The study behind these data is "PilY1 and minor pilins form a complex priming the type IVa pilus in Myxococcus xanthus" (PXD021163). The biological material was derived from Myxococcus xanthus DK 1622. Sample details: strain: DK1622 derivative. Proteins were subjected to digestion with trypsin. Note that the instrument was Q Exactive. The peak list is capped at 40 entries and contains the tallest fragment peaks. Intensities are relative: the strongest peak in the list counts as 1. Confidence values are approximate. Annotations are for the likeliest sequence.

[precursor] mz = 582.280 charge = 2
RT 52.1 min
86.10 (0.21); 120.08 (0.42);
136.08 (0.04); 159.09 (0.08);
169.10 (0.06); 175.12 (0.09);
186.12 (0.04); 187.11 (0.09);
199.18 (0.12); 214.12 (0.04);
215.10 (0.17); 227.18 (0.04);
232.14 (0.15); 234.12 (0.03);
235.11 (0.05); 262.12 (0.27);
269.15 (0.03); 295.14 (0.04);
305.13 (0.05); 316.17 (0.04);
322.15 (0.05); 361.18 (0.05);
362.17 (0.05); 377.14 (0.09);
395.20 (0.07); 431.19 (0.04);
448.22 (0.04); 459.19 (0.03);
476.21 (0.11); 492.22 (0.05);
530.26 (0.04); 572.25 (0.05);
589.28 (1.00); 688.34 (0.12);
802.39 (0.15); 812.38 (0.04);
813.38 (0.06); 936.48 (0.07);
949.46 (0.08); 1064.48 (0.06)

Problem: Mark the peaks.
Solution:
y5: 589.28
immonium F: 120.08
internal FN: 262.12
b2: 215.10
y2: 232.14
y7: 802.39
y6: 688.34
b4: 476.21
a2: 187.11
internal DFN: 377.14
y1: 175.12
y8: 949.46
y9: 1064.48
y3: 361.18
y5-NH3: 572.25
b3: 362.17
y4: 492.22
internal NV: 214.12
y5(2+): 295.14
internal NV-CO: 186.12
a4: 448.22
internal FN-CO: 234.12
b4-NH3: 459.19

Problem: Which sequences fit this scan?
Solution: VDFNVPMEGR
Confidence: 99%

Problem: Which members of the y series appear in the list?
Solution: y1, y2, y3, y4, y5, y6, y7, y8 and y9.

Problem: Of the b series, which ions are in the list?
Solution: b2, b3 and b4.

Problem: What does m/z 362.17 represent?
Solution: m/z 362.17 is assigned as b3, that is, the first 3 residues (VDF), charge 1+.

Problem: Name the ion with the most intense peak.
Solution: The signal at m/z 589.28 is annotated y5: the last 5 residues (PMEGR), charge 1+.